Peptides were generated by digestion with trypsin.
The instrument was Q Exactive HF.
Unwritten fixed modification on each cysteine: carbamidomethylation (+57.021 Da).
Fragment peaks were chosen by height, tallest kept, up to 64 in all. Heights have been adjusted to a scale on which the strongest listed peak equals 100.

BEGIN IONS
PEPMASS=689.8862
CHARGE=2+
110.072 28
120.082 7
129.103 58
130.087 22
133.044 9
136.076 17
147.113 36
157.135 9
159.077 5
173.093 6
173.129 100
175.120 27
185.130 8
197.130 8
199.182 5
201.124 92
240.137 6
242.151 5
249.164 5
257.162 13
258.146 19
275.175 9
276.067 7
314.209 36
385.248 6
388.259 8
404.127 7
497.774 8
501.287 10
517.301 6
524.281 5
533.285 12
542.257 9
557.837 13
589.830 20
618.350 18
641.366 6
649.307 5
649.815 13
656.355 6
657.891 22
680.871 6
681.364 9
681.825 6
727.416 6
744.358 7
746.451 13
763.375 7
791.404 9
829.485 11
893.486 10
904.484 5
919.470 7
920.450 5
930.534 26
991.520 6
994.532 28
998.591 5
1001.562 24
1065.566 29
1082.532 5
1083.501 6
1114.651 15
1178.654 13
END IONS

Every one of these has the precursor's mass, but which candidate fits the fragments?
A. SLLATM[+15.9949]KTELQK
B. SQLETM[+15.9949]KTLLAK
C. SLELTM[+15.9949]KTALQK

SLLATM[+15.9949]KTELQK, listed as A. Matching b and y ions: 17 for A, 1 for B and 7 for C.

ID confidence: near certain, 99%
Annotated peaks: 129.103 -> y1-H2O; 130.087 -> y1-NH3; 147.113 -> y1; 157.135 -> int(LA-CO); 173.093 -> int(AT); 173.129 -> a2; 185.130 -> int(LA); 201.124 -> b2; 242.151 -> int(LQ); 257.162 -> y2-H2O; 258.146 -> y2-NH3; 275.175 -> y2; 314.209 -> b3; 385.248 -> b4; 388.259 -> y3; 497.774 -> y8++; 501.287 -> y9-CH4SO++; 517.301 -> y4; 524.281 -> y9-H2O++; 533.285 -> y9++; 589.830 -> y10++; 618.350 -> y5; 657.891 -> parent-CH4SO++; 746.451 -> y6; 829.485 -> y7-CH4SO; 893.486 -> y7; 930.534 -> y8-CH4SO; 991.520 -> b9; 994.532 -> y8; 1065.566 -> y9; 1114.651 -> y10-CH4SO; 1178.654 -> y10